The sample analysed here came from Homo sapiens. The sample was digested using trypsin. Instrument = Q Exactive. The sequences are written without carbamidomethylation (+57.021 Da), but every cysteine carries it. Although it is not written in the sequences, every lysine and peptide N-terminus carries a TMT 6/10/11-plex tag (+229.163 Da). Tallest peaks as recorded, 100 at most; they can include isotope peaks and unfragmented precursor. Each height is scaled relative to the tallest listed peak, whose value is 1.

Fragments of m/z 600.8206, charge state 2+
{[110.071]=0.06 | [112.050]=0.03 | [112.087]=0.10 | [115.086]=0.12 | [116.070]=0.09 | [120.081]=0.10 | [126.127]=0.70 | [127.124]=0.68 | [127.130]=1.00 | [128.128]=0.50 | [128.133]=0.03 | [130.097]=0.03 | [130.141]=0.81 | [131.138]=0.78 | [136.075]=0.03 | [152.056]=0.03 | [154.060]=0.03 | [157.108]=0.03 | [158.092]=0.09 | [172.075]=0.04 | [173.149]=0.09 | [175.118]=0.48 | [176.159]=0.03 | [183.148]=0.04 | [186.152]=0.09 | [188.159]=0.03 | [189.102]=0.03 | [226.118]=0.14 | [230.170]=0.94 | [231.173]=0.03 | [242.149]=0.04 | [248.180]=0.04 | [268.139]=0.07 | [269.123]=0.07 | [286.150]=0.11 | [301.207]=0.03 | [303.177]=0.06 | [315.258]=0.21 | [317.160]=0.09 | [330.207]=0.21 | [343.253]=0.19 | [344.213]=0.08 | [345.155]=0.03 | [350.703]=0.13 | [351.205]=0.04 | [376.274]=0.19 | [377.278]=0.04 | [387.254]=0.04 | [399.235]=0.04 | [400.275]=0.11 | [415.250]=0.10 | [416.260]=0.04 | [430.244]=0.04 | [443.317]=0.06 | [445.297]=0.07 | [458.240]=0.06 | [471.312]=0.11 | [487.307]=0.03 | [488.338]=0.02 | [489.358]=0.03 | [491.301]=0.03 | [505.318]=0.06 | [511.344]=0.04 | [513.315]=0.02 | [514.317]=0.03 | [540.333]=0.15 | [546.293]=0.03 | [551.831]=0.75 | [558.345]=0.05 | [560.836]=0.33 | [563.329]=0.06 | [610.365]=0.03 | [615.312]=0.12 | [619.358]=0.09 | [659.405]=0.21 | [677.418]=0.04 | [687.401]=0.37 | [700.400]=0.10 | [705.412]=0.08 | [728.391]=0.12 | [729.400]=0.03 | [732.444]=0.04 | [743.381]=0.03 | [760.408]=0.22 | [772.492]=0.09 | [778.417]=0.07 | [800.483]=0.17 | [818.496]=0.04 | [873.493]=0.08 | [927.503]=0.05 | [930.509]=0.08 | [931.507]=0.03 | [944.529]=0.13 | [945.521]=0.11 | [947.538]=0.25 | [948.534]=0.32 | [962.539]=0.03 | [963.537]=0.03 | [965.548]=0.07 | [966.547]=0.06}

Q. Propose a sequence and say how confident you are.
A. IGAS(+79.97)FLQR
Match confidence: 0.99

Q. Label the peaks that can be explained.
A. 112.087 R-NH3 immonium; 120.081 F immonium; 126.127 reporter; 127.124 reporter; 127.130 reporter; 128.128 reporter; 128.133 reporter; 130.141 reporter; 131.138 reporter; 157.108 y1-H2O+; 158.092 y1-NH3+; 175.118 y1+; 230.170 tag ion; 231.173 tag ion isotope; 286.150 y2-NH3+; 303.177 y2+; 315.258 a1+; 343.253 b1+; 399.235 y3-NH3+; 400.275 b2+; 416.260 y3+; 443.317 a3+; 471.312 b3+; 540.333 b4-H3PO4+; 551.831 p-H3PO4++; 563.329 y4+; 687.401 b5-H3PO4+; 760.408 y7-H3PO4+; 800.483 b6-H3PO4+

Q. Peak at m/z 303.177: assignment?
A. m/z 303.177 represents y2+, namely the last 2 residues (QR), charge 1+.

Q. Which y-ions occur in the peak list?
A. y1, y2, y3 and y4.

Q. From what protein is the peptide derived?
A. Aspartate aminotransferase, mitochondrial (GOT2, P00505), residues 140 to 147.

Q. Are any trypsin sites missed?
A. No missed cleavages.